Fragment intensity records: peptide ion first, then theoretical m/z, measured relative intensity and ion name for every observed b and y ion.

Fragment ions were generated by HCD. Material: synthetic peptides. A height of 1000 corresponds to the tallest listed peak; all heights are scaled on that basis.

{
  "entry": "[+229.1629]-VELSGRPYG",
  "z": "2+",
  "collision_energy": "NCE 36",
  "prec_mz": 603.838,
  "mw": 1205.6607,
  "masses": [239.1026, 329.2386, 336.1554, 436.2636, 458.2812, 484.7899, 492.2565, 549.2780, 566.3217, 571.3653, 636.3100, 658.3973, 715.4188, 749.3940, 871.5199, 878.4366],
  "heights": [130, 370, 620, 1000, 460, 50, 20, 60, 120, 280, 130, 250, 190, 290, 40, 340],
  "annotation": ["y2", "b1", "y3", "b6 2+", "b2", "b7 2+", "y4", "y5", "b8 2+", "b3", "y6", "b4", "b5", "y7", "b6", "y8"]
}

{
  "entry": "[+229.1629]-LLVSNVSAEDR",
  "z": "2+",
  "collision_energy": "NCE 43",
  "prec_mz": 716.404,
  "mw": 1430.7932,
  "masses": [175.1190, 290.1459, 343.2543, 419.1885, 456.3383, 490.2256, 555.4067, 577.2576, 642.4388, 676.3260, 756.4817, 790.3690, 855.5501, 877.4010, 942.5822, 976.4694, 1089.5535, 1257.6888],
  "heights": [1000, 430, 800, 30, 570, 60, 300, 70, 150, 40, 250, 40, 60, 130, 40, 100, 130, 50],
  "annotation": ["y1", "y2", "b1", "y3", "b2", "y4", "b3", "y5", "b4", "y6", "b5", "y7", "b6", "y8", "b7", "y9", "y10", "b10"]
}

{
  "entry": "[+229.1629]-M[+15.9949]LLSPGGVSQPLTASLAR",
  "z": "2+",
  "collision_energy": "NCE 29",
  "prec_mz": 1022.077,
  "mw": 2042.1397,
  "masses": [175.1190, 246.1561, 377.2056, 446.2722, 490.2897, 517.3093, 603.3737, 618.3569, 677.3779, 690.4058, 731.4410, 828.4938, 844.4800, 901.5015, 956.5524, 1000.5699, 1043.5844, 1087.6019, 1142.6528, 1199.6743, 1215.6605, 1256.6957, 1353.7485, 1440.7805, 1553.8646, 1666.9486],
  "heights": [110, 20, 150, 30, 140, 40, 230, 30, 30, 290, 10, 190, 10, 20, 60, 60, 130, 20, 30, 40, 80, 80, 1000, 550, 210, 180],
  "annotation": ["y1", "y2", "b1", "y4", "b2", "y5", "b3", "y6", "y14 2+", "b4", "y7", "y8", "b6", "b7", "y9", "b8", "y10", "b9", "y11", "y12", "b10", "y13", "y14", "y15", "y16", "y17"]
}

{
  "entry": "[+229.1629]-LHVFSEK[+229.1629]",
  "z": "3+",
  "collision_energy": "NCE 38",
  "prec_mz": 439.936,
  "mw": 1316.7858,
  "masses": [240.6602, 290.1944, 343.2543, 376.2757, 480.3132, 505.3183, 579.3816, 592.3503, 739.4188, 838.4872],
  "heights": [310, 40, 480, 240, 1000, 160, 120, 470, 190, 10],
  "annotation": ["b2 2+", "b3 2+", "b1", "y1", "b2", "y2", "b3", "y3", "y4", "y5"]
}

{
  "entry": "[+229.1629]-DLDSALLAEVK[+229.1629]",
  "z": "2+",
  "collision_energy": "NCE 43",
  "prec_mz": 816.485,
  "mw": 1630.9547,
  "masses": [345.1971, 376.2757, 458.2812, 475.3441, 573.3082, 604.3867, 660.3402, 675.4238, 731.3773, 788.5079, 844.4614, 901.5920, 957.5454, 972.6291, 1028.5825, 1059.6611, 1157.6251, 1174.6881, 1256.6936, 1287.7721],
  "heights": [860, 650, 200, 410, 1000, 210, 500, 290, 820, 180, 670, 80, 290, 30, 150, 80, 110, 30, 20, 10],
  "annotation": ["b1", "y1", "b2", "y2", "b3", "y3", "b4", "y4", "b5", "y5", "b6", "y6", "b7", "y7", "b8", "y8", "b9", "y9", "b10", "y10"]
}

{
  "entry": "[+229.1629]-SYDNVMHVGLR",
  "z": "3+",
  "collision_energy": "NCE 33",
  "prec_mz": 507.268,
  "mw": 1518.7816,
  "masses": [175.1190, 288.2030, 291.1795, 317.2022, 345.2245, 356.6998, 406.2340, 444.2929, 463.2555, 480.2656, 538.7552, 581.3518, 595.2925, 616.8002, 709.3354, 712.3923, 808.4039, 811.4607, 939.4443],
  "heights": [300, 30, 410, 50, 410, 100, 30, 650, 40, 130, 110, 1000, 530, 30, 990, 520, 580, 40, 270],
  "annotation": ["y1", "y2", "y5 2+", "b1", "y3", "y6 2+", "y7 2+", "y4", "y8 2+", "b2", "b7 2+", "y5", "b3", "b9 2+", "b4", "y6", "b5", "y7", "b6"]
}

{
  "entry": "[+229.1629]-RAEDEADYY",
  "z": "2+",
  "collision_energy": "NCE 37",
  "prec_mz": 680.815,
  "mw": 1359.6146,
  "masses": [182.0812, 345.1445, 351.1926, 386.2713, 415.7139, 451.2325, 508.7459, 586.3510, 590.2776, 701.3780, 830.4205, 901.4577, 1016.4846, 1179.5480],
  "heights": [80, 50, 280, 20, 130, 70, 1000, 10, 60, 80, 40, 30, 220, 10],
  "annotation": ["y1", "y2", "b4 2+", "b1", "b5 2+", "b6 2+", "b7 2+", "b3", "b8 2+", "b4", "b5", "b6", "b7", "b8"]
}

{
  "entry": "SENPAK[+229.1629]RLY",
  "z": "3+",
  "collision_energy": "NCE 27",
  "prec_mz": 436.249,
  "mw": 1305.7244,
  "masses": [182.0812, 217.0819, 331.1248, 404.7657, 440.2843, 451.2664, 488.8107, 545.8322, 563.3325, 610.3535],
  "heights": [30, 150, 10, 20, 50, 10, 760, 1000, 10, 70],
  "annotation": ["y1", "b2", "b3", "y4 2+", "y5 2+", "y3", "y6 2+", "y7 2+", "b8 2+", "y8 2+"]
}

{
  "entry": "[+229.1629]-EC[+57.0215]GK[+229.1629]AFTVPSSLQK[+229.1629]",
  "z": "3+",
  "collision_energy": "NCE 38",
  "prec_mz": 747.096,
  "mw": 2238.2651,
  "masses": [359.2128, 376.2757, 444.7712, 467.2650, 502.7836, 504.3343, 519.2435, 576.3178, 617.4184, 626.8417, 653.8820, 676.3759, 704.4504, 768.4183, 791.4824, 811.9343, 861.0217, 868.4763, 888.5352, 932.5056, 933.5228, 941.0370, 987.6036, 1004.5599, 1088.6512, 1151.6283, 1235.7197, 1252.6760, 1306.7568, 1351.7444],
  "heights": [170, 450, 110, 140, 250, 340, 60, 510, 130, 1000, 20, 460, 150, 40, 160, 30, 20, 20, 760, 20, 40, 40, 70, 30, 30, 50, 40, 60, 10, 40],
  "annotation": ["b1", "y1", "y6 2+", "b4 2+", "b5 2+", "y2", "b2", "b6 2+", "y3", "b7 2+", "y10 2+", "b8 2+", "y4", "b10 2+", "y5", "b11 2+", "y12 2+", "b12 2+", "y6", "b13 2+", "b4", "y13 2+", "y7", "b5", "y8", "b6", "y9", "b7", "y10", "b8"]
}

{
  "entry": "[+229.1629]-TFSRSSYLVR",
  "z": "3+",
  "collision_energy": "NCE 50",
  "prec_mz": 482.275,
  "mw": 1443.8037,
  "masses": [175.1190, 274.1874, 331.2179, 361.2133, 387.2714, 404.7294, 448.2454, 478.2863, 529.7770, 550.3348, 565.3184, 637.3668, 724.3988, 895.4835],
  "heights": [1000, 150, 430, 70, 130, 30, 90, 200, 20, 80, 120, 80, 120, 30],
  "annotation": ["y1", "y2", "b1", "b4 2+", "y3", "b5 2+", "b6 2+", "b2", "b7 2+", "y4", "b3", "y5", "y6", "b6"]
}

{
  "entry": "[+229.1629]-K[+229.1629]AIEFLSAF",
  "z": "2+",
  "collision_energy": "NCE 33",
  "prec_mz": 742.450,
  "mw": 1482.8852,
  "masses": [166.0863, 237.1234, 324.1554, 437.2395, 450.7996, 524.3338, 580.8758, 587.4281, 624.3918, 658.4652, 659.9104, 771.5493, 900.5919, 1047.6603, 1160.7444, 1247.7764],
  "heights": [160, 100, 30, 10, 580, 990, 960, 40, 1000, 40, 280, 40, 90, 80, 50, 20],
  "annotation": ["y1", "y2", "y3", "y4", "b4 2+", "b5 2+", "b6 2+", "b1", "b7 2+", "b2", "b8 2+", "b3", "b4", "b5", "b6", "b7"]
}

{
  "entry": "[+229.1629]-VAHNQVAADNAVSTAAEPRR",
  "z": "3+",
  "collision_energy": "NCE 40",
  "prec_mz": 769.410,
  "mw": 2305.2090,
  "masses": [175.1190, 214.6400, 269.1710, 326.1924, 329.2386, 390.2217, 400.2757, 400.7223, 428.2728, 439.7559, 444.2383, 475.2745, 493.7725, 510.7930, 537.3347, 568.3065, 586.3126, 625.3279, 628.3525, 651.3776, 660.8466, 779.4362, 878.5046, 887.4694, 949.5417, 986.5378, 989.4961, 1135.6057, 1171.6178],
  "heights": [390, 170, 170, 480, 180, 1000, 250, 40, 200, 330, 60, 300, 50, 60, 290, 230, 180, 130, 60, 220, 180, 220, 150, 200, 70, 60, 50, 70, 70],
  "annotation": ["y1", "y3 2+", "b3 2+", "b4 2+", "b1", "b5 2+", "b2", "y7 2+", "y3", "b6 2+", "y8 2+", "b7 2+", "y9 2+", "b8 2+", "b3", "b9 2+", "y11 2+", "b10 2+", "y5", "b4", "b11 2+", "b5", "b6", "y8", "b7", "y9", "y19 2+", "b9", "y11"]
}

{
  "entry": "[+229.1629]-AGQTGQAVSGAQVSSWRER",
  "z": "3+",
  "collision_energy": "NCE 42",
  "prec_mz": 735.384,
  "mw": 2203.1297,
  "masses": [175.1190, 230.6350, 301.2073, 304.1616, 323.6746, 358.2288, 367.1906, 410.7067, 460.2408, 486.2874, 524.2701, 559.7887, 587.3350, 631.8154, 644.3565, 681.3497, 716.8682, 733.3740, 772.4151, 780.8975, 809.4083, 820.4060, 843.4522, 859.9321, 919.4744, 923.9614, 942.5206, 950.9950, 952.4721, 1015.5163, 1029.5526, 1047.5330, 1086.5741, 1118.5702, 1157.6112, 1175.5916, 1262.6237, 1285.6698, 1361.6920],
  "heights": [1000, 30, 450, 260, 70, 340, 80, 90, 80, 920, 60, 40, 500, 90, 610, 40, 50, 50, 750, 10, 50, 100, 540, 40, 50, 10, 100, 20, 60, 80, 40, 30, 50, 10, 60, 40, 60, 20, 10],
  "annotation": ["y1", "y3 2+", "b1", "y2", "y4 2+", "b2", "y5 2+", "y6 2+", "y7 2+", "b3", "y8 2+", "y9 2+", "b4", "y11 2+", "b5", "y12 2+", "y13 2+", "y5", "b6", "y14 2+", "y15 2+", "y6", "b7", "y16 2+", "y7", "y17 2+", "b8", "b17 2+", "y18 2+", "b18 2+", "b9", "y8", "b10", "y9", "b11", "y10", "y11", "b12", "y12"]
}